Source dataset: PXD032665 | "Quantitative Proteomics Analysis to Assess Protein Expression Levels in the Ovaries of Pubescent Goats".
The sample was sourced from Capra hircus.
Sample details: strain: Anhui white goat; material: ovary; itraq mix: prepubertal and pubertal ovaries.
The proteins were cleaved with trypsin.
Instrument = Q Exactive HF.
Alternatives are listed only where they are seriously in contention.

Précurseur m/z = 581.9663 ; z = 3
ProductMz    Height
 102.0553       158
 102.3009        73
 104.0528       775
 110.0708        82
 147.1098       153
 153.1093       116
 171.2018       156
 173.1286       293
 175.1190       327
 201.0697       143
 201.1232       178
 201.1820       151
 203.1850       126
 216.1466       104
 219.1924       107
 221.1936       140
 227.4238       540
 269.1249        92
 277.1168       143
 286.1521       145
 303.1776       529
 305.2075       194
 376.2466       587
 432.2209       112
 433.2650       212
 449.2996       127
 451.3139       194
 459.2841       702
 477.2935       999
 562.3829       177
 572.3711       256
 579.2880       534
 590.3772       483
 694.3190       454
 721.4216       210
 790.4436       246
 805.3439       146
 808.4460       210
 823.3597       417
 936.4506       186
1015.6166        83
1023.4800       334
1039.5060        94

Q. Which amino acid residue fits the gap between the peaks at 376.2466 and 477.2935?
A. Taking the difference yields 101.0469, in agreement with threonine (T), residue mass 101.0477.

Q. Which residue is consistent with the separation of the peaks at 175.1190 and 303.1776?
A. The step is 128.0586; glutamine (Q) has residue mass 128.0586 and matches it.

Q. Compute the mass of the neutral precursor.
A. In daltons, 1742.877, from (m/z − 1.00728) × 3.

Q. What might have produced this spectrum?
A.
* (+304.21)-ATIMSLEDFEQR 99%

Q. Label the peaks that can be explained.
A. b2 at 477.2935; immonium M at 104.0528; b2-H2O at 459.2841; b1 at 376.2466; y4 at 579.2880; y2 at 303.1776; b3 at 590.3772; y5 at 694.3190; y6 at 823.3597; y8 at 1023.4800; y1 at 175.1190; internal SL-CO at 173.1286; b3-H2O at 572.3711; b5-H2O at 790.4436; b5 at 808.4460; b4 at 721.4216; y7 at 936.4506; internal SL at 201.1232; a3 at 562.3829; immonium E at 102.0553; y6-H2O at 805.3439; y2-NH3 at 286.1521; internal FE at 277.1168; a2 at 449.2996; y3 at 432.2209

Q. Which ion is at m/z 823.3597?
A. Assignment for m/z 823.3597: y6, i.e. the last 6 residues (EDFEQR), charge 1+.

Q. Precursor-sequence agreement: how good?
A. Since the calculated m/z is 581.9678, the error works out to -2.6 ppm.

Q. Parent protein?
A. NudE neurodevelopment protein 1 (NDE1, A0A452FUU8), residues 130 to 141.